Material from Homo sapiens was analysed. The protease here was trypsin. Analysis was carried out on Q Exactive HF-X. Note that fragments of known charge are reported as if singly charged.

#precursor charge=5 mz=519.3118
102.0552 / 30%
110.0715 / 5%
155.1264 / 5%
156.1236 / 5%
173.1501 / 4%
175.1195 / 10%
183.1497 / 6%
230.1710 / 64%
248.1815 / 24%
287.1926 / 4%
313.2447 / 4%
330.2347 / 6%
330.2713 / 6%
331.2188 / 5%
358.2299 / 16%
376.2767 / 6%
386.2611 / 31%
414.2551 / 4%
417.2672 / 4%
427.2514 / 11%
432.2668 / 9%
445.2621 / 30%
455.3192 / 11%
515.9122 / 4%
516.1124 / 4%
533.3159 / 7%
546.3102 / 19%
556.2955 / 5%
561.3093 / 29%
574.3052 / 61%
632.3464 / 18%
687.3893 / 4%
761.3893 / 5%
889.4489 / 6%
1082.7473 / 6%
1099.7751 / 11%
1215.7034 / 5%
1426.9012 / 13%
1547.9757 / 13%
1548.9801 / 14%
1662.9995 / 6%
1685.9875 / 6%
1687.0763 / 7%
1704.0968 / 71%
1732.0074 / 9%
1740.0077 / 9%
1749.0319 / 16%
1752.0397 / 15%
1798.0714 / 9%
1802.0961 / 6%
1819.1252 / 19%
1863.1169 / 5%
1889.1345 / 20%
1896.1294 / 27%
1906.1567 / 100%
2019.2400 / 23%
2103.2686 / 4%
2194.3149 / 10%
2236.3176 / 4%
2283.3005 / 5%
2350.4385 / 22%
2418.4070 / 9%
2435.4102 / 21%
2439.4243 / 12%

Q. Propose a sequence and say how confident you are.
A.
1. [TMT6plex]-GASEISDSC[Carbamidomethyl]K[TMT6plex]PLK[TMT6plex]K[TMT6plex]R: 0.99

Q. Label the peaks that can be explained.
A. 102.0552 -> imm(E); 175.1195 -> y1+; 230.1710 -> whole tag; 287.1926 -> b1+; 330.2347 -> a2+; 358.2299 -> b2+; 417.2672 -> a3+; 427.2514 -> b3-H2O+; 445.2621 -> b3+; 455.3192 -> int K[TMT6plex]P; 515.9122 -> p-NH3^5; 516.1124 -> p-NH3^5 iso1; 546.3102 -> a4+; 556.2955 -> b4-H2O+; 574.3052 -> b4+; 687.3893 -> b5+; 889.4489 -> b7+; 1082.7473 -> y5-NH3+; 1099.7751 -> y5+; 1687.0763 -> y8-NH3+; 1704.0968 -> y8+; 1802.0961 -> y9-NH3+; 1819.1252 -> y9+; 1889.1345 -> y10-NH3+; 1906.1567 -> y10+; 2019.2400 -> y11+; 2418.4070 -> b14+

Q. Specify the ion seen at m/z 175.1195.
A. m/z 175.1195, ion y1+, the last residue (R), charge 1+.

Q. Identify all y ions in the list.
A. y1, y5, y8, y9, y10 and y11.

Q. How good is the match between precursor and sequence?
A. The deviation from the calculated m/z of 519.3121 is -0.5 ppm.

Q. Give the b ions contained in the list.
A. b1, b2, b3, b4, b5, b7 and b14.